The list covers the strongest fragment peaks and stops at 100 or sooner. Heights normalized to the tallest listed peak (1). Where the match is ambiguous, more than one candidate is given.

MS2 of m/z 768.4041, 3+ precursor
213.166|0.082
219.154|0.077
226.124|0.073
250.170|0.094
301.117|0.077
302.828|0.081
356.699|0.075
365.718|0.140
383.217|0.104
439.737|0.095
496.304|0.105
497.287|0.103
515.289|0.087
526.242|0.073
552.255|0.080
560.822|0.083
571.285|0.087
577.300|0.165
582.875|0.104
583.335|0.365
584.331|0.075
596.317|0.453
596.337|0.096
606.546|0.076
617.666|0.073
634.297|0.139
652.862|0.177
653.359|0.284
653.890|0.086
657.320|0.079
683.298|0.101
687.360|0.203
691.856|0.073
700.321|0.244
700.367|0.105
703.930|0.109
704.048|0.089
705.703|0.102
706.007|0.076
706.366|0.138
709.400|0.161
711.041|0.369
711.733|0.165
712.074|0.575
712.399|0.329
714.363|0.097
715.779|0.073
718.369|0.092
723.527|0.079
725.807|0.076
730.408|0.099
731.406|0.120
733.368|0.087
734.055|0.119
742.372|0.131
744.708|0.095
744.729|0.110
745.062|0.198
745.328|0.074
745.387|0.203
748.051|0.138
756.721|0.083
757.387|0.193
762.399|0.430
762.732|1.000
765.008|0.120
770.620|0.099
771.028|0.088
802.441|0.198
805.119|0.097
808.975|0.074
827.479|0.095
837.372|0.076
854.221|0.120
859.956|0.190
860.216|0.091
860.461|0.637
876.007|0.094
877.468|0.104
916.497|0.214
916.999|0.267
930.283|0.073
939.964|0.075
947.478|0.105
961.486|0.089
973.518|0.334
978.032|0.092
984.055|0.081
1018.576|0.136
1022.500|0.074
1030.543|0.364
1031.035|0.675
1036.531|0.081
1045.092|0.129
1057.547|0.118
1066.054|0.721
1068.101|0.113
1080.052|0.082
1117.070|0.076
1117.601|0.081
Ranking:
1. ATANNLDWLLKGEFFSLAHR 99%
Mods: none
Formula: C106H159N29O29
Calculated monoisotopic mass: 2302.1859 Da
Precursor mass error: +2.0 ppm
Bond coverage: 15 of 19
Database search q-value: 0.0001
Protein's organism: Bos taurus
Observed mass: 2302.190 Da
Residues the ladder does not order: K11-E13, A18-R20
Peak identities: 762.732 is prec-NH3+++, 1066.054 is y18++, 596.317 is y10++, 762.399 is prec-H2O+++, 711.041 is y18+++, 583.335 is y5+, 1030.543 is y17++, 973.518 is y16++, 712.399 is y6-H2O+, 916.999 is y15++ 13C, 700.321 is b7+, 916.497 is y15++, 687.360 is y17+++, 745.062 is y19+++ 13C, 802.441 is y13++, 859.956 is y14++, 652.862 is y11++, 709.400 is y12++, 1057.547 is y18-NH3++, 744.729 is y19+++, 496.304 is y4+, 383.217 is y3+, 877.468 is y7+, 683.298 is b7-NH3+, 730.408 is y6+, 356.699 is y6-H2O++

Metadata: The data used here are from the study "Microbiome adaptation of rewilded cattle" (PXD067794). Species sampled: Bos taurus. The sample: material: feces; setting: rewilded free-ranging herd, forest and coastal foraging; extract: microbial cell protein, in-gel tryptic digest. The protein sample was treated with trypsin for digestion. Run on timsTOF Pro.